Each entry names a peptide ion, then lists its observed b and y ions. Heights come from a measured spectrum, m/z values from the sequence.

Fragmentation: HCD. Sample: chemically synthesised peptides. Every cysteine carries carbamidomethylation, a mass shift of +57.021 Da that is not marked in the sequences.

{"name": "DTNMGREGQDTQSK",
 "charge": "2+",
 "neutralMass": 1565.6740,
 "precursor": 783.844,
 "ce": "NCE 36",
 "peakList": [[1333.544,0.28,"b(12)"],[1205.485,0.21,"b(11)"],[1104.438,1.00,"b(10)"],[989.411,0.42,"b(9)"],[726.331,0.45,"y(13)++"],[618.786,0.07,"y(11)++"],[578.278,0.07,"y(5)"],[553.265,0.06,"y(10)++"],[463.251,0.31,"y(4)"],[362.203,0.11,"y(3)"],[331.125,0.22,"b(3)"],[234.145,0.69,"y(2)"],[217.082,0.13,"b(2)"],[147.113,0.23,"y(1)"]]}

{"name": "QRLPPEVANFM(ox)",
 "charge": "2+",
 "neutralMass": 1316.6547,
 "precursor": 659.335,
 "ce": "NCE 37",
 "peakList": [[1152.616,0.04,"b(10)"],[1005.548,0.40,"b(9)"],[920.418,0.03,"y(8)"],[891.505,0.28,"b(8)"],[820.468,0.32,"b(7)"],[721.399,1.00,"b(6)"],[592.357,0.01,"b(5)"],[576.812,0.02,"b(10)++"],[498.202,0.02,"y(4)"],[495.304,0.04,"b(4)"],[446.256,0.06,"b(8)++"],[427.165,0.04,"y(3)"],[410.737,0.18,"b(7)++"],[398.251,0.26,"b(3)"],[361.203,0.08,"b(6)++"],[313.122,0.67,"y(2)"],[296.682,0.02,"b(5)++"],[285.167,0.32,"b(2)"],[166.053,0.84,"y(1)"]]}

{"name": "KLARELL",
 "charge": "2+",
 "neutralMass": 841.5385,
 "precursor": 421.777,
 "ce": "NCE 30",
 "peakList": [[714.451,1.00,"y(6)"],[711.451,0.05,"b(6)"],[601.367,0.75,"y(5)"],[598.367,0.02,"b(5)"],[530.330,0.03,"y(4)"],[469.325,0.01,"b(4)"],[357.729,0.01,"y(6)++"],[356.229,0.12,"b(6)++"],[313.223,0.01,"b(3)"],[299.687,0.02,"b(5)++"],[245.186,0.02,"y(2)"],[242.186,0.03,"b(2)"],[235.166,0.01,"b(4)++"],[132.102,0.09,"y(1)"]]}

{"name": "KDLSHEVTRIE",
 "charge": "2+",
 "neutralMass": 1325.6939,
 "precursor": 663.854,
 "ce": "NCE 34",
 "peakList": [[1198.606,0.29,"y(10)"],[1083.579,0.30,"y(9)"],[1066.564,0.02,"b(9)"],[970.495,0.73,"y(8)"],[910.463,0.04,"b(8)"],[883.463,0.77,"y(7)"],[809.415,0.07,"b(7)"],[746.404,1.00,"y(6)"],[710.347,0.18,"b(6)"],[617.362,0.71,"y(5)"],[599.807,0.40,"y(10)++"],[590.328,0.10,"b(10)++"],[581.304,0.18,"b(5)"],[542.293,0.37,"y(9)++"],[533.786,0.41,"b(9)++"],[518.293,0.38,"y(4)"],[485.751,0.32,"y(8)++"],[455.735,0.01,"b(8)++"],[444.245,0.12,"b(4)"],[442.235,0.65,"y(7)++"],[417.246,0.14,"y(3)"],[405.211,0.01,"b(7)++"],[357.213,0.25,"b(3)"],[355.677,0.03,"b(6)++"],[261.145,0.07,"y(2)"],[244.129,0.30,"b(2)"],[148.060,0.08,"y(1)"]]}

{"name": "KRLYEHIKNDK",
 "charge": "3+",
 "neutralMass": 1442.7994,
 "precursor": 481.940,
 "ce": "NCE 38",
 "peakList": [[940.536,0.25,"b(7)"],[883.463,0.10,"y(7)"],[827.452,0.70,"b(6)"],[754.421,0.12,"y(6)"],[690.393,0.67,"b(5)"],[649.354,0.14,"b(10)++"],[617.362,0.27,"y(5)"],[561.351,0.19,"b(4)"],[504.278,0.59,"y(4)"],[470.772,0.20,"b(7)++"],[414.230,1.00,"b(6)++"],[377.714,0.20,"y(6)++"],[376.183,0.70,"y(3)"],[285.203,0.13,"b(2)"],[262.140,0.31,"y(2)"],[147.113,0.41,"y(1)"]]}

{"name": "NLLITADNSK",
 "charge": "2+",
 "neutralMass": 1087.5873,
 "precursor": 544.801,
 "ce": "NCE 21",
 "peakList": [[974.552,0.01,"y(9)"],[942.489,0.01,"b(9)"],[861.468,0.87,"y(8)"],[855.457,0.01,"b(8)"],[748.384,1.00,"y(7)"],[635.299,0.71,"y(6)"],[626.387,0.01,"b(6)"],[555.350,0.04,"b(5)"],[534.252,0.13,"y(5)"],[487.779,0.03,"y(9)++"],[463.215,0.04,"y(4)"],[454.302,0.20,"b(4)"],[431.237,0.05,"y(8)++"],[374.695,0.01,"y(7)++"],[348.188,0.02,"y(3)"],[341.218,0.73,"b(3)"],[234.145,0.01,"y(2)"],[228.134,0.57,"b(2)"],[147.113,0.01,"y(1)"]]}

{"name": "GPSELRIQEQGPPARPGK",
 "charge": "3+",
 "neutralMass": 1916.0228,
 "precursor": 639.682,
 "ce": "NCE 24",
 "peakList": [[1195.607,0.40,"b(11)"],[1138.585,0.19,"b(10)"],[1010.527,0.25,"b(9)"],[907.511,0.14,"y(9)"],[881.982,1.00,"y(16)++"],[838.466,0.33,"y(15)++"],[808.929,0.22,"b(15)++"],[779.452,0.80,"y(8)"],[773.944,0.56,"y(14)++"],[722.431,0.90,"y(7)"],[717.402,0.36,"y(13)++"],[646.833,0.17,"b(12)++"],[625.378,0.33,"y(6)"],[598.307,0.48,"b(11)++"],[569.796,0.49,"b(10)++"],[518.780,0.15,"y(10)++"],[505.767,0.21,"b(9)++"],[441.246,0.19,"b(8)++"],[390.230,0.45,"y(8)++"],[361.719,0.97,"y(7)++"],[301.187,0.27,"y(3)"],[242.114,0.12,"b(3)"],[155.081,0.30,"b(2)"],[147.113,0.40,"y(1)"]]}

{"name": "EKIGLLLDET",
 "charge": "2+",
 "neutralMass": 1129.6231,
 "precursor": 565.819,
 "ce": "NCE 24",
 "peakList": [[1011.572,0.52,"b(9)"],[1001.588,0.03,"y(9)"],[882.529,0.52,"b(8)"],[873.493,0.41,"y(8)"],[767.503,0.38,"b(7)"],[760.409,0.11,"y(7)"],[703.387,0.04,"y(6)"],[654.419,0.28,"b(6)"],[590.303,0.42,"y(5)"],[541.334,0.25,"b(5)"],[506.290,0.26,"b(9)++"],[477.219,0.47,"y(4)"],[441.768,0.07,"b(8)++"],[428.250,0.07,"b(4)"],[371.229,0.29,"b(3)"],[364.135,0.51,"y(3)"],[258.145,0.14,"b(2)"],[249.108,0.36,"y(2)"],[120.066,1.00,"y(1)"]]}

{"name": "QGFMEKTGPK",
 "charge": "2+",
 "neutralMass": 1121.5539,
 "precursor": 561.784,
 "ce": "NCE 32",
 "peakList": [[994.503,0.28,"y(9)"],[976.456,0.07,"b(9)"],[937.481,0.43,"y(8)"],[790.413,0.82,"y(7)"],[721.334,0.02,"b(6)"],[659.372,1.00,"y(6)"],[530.330,0.65,"y(5)"],[497.755,0.28,"y(9)++"],[488.731,0.19,"b(9)++"],[469.244,0.40,"y(8)++"],[464.196,0.02,"b(4)"],[402.235,0.56,"y(4)"],[395.710,0.33,"y(7)++"],[333.156,0.32,"b(3)"],[330.190,0.01,"y(6)++"],[301.187,0.47,"y(3)"],[244.166,0.33,"y(2)"],[186.087,0.29,"b(2)"],[147.113,0.13,"y(1)"]]}

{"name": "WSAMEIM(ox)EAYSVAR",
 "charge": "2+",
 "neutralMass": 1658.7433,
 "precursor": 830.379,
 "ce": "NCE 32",
 "peakList": [[1473.671,0.14,"y(13)"],[1386.639,0.34,"y(12)"],[1315.602,0.32,"y(11)"],[1184.562,0.63,"y(10)"],[1055.519,0.52,"y(9)"],[942.435,1.00,"y(8)"],[795.400,0.72,"y(7)"],[666.357,0.60,"y(6)"],[605.239,0.13,"b(5)"],[595.320,0.62,"y(5)"],[528.263,0.11,"y(9)++"],[432.257,0.57,"y(4)"],[345.224,0.21,"y(3)"],[345.156,0.54,"b(3)"],[274.119,0.24,"b(2)"],[246.156,0.46,"y(2)"],[175.119,0.62,"y(1)"]]}

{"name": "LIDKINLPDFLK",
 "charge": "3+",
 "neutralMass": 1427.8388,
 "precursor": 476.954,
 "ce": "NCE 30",
 "peakList": [[1202.678,0.01,"y(10)"],[1169.656,0.01,"b(10)"],[1087.651,0.02,"y(9)"],[959.556,0.41,"y(8)"],[846.472,0.52,"y(7)"],[810.508,0.04,"b(7)"],[732.429,0.16,"y(6)"],[697.424,0.30,"b(6)"],[658.385,0.26,"y(11)++"],[619.345,1.00,"y(5)"],[601.843,0.60,"y(10)++"],[585.332,0.06,"b(10)++"],[583.381,0.06,"b(5)"],[544.329,0.25,"y(9)++"],[522.292,0.12,"y(4)"],[480.282,0.01,"y(8)++"],[470.297,0.12,"b(4)"],[407.265,0.27,"y(3)"],[349.216,0.03,"b(6)++"],[342.202,0.01,"b(3)"],[310.176,0.19,"y(5)++"],[260.197,0.13,"y(2)"],[227.175,0.18,"b(2)"],[147.113,0.22,"y(1)"]]}

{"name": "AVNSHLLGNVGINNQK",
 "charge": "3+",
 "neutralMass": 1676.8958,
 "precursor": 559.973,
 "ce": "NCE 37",
 "peakList": [[1169.664,0.02,"y(11)"],[1062.569,0.03,"b(11)"],[1056.580,0.04,"y(10)"],[1005.548,0.02,"b(10)"],[943.496,0.07,"y(9)"],[906.479,0.39,"b(9)"],[886.474,0.02,"y(8)"],[792.436,0.16,"b(8)"],[772.431,0.09,"y(7)"],[754.402,0.02,"y(14)++"],[735.415,0.20,"b(7)"],[697.381,0.01,"y(13)++"],[673.363,1.00,"y(6)"],[653.865,0.02,"y(12)++"],[645.352,0.02,"b(13)++"],[622.331,0.45,"b(6)"],[616.341,0.21,"y(5)"],[509.247,0.23,"b(5)"],[503.257,0.55,"y(4)"],[453.743,0.03,"b(9)++"],[389.214,0.18,"y(3)"],[386.719,0.01,"y(7)++"],[372.188,0.11,"b(4)"],[337.185,0.01,"y(6)++"],[308.674,0.01,"y(5)++"],[285.156,0.08,"b(3)"],[275.171,0.09,"y(2)"],[195.111,0.02,"y(3)++"],[171.113,0.26,"b(2)"],[147.113,0.08,"y(1)"]]}

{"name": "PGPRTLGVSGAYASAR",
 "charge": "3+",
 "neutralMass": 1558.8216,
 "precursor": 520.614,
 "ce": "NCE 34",
 "peakList": [[1152.601,0.01,"y(12)"],[993.548,0.18,"b(11)"],[938.469,0.05,"y(10)"],[922.510,0.22,"b(10)"],[881.448,0.03,"y(9)"],[865.489,0.05,"b(9)"],[782.379,0.77,"y(8)"],[778.457,0.44,"b(8)"],[731.892,0.39,"y(15)++"],[703.381,0.21,"y(14)++"],[695.347,0.65,"y(7)"],[679.389,1.00,"b(7)"],[638.326,0.33,"y(6)"],[622.367,0.08,"b(6)"],[567.289,0.99,"y(5)"],[509.283,0.03,"b(5)"],[497.277,0.06,"b(11)++"],[461.759,0.20,"b(10)++"],[433.248,0.13,"b(9)++"],[408.235,0.03,"b(4)"],[404.225,0.98,"y(4)"],[391.693,0.02,"y(8)++"],[389.732,0.11,"b(8)++"],[340.198,0.19,"b(7)++"],[333.188,0.40,"y(3)"],[319.666,0.02,"y(6)++"],[311.687,0.03,"b(6)++"],[284.148,0.11,"y(5)++"],[255.145,0.02,"b(5)++"],[246.156,0.04,"y(2)"],[204.621,0.01,"b(4)++"],[175.119,0.20,"y(1)"],[155.081,0.07,"b(2)"]]}

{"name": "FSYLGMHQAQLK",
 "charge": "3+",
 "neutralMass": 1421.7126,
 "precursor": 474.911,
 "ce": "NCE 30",
 "peakList": [[1025.556,0.26,"y(9)"],[912.472,0.83,"y(8)"],[855.451,0.11,"y(7)"],[724.410,0.49,"y(6)"],[638.329,1.00,"y(11)++"],[594.813,0.79,"y(10)++"],[587.351,0.29,"y(5)"],[513.282,1.00,"y(9)++"],[459.293,0.23,"y(4)"],[456.740,0.79,"y(8)++"],[428.229,0.15,"y(7)++"],[398.171,0.02,"b(3)"],[388.255,0.07,"y(3)"],[362.709,0.37,"y(6)++"],[260.197,0.18,"y(2)"],[235.108,0.27,"b(2)"],[147.113,0.29,"y(1)"]]}